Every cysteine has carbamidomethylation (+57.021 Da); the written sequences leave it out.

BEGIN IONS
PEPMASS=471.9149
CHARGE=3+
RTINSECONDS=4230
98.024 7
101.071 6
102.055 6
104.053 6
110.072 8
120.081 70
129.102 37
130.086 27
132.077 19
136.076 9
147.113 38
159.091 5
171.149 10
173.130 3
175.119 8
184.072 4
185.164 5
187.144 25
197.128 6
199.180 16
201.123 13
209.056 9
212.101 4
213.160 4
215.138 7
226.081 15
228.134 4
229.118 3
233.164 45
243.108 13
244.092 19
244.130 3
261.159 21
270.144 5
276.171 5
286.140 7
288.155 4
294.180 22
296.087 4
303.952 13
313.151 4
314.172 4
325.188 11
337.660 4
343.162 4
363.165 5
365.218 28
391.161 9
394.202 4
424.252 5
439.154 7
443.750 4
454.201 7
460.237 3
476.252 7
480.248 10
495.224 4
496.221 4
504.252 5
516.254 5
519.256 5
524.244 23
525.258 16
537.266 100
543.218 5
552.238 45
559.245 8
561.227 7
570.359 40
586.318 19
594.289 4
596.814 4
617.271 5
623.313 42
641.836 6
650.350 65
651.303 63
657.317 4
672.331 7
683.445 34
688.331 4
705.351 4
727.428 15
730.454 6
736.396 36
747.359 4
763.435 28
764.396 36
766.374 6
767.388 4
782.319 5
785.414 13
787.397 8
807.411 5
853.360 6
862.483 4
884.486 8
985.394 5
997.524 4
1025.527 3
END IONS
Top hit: no confident match

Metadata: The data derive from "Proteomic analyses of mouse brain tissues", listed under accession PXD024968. Sample: Mus musculus. The study examines brain proteome changes in a creatine transporter (Slc6a8) knockout mouse model of creatine transporter deficiency and the effect of intranasal dodecyl creatine ester treatment. Label-free proteomics was done on cortex, hippocampus, cerebellum, brain stem and muscle from wild-type, vehicle-treated knockout and treated knockout mice (8 per group). This run set holds vehicle-treated knockout and wild-type mice. The proteins underwent trypsin digestion. Mass spectrometer Q Exactive HF, fragmentation HCD.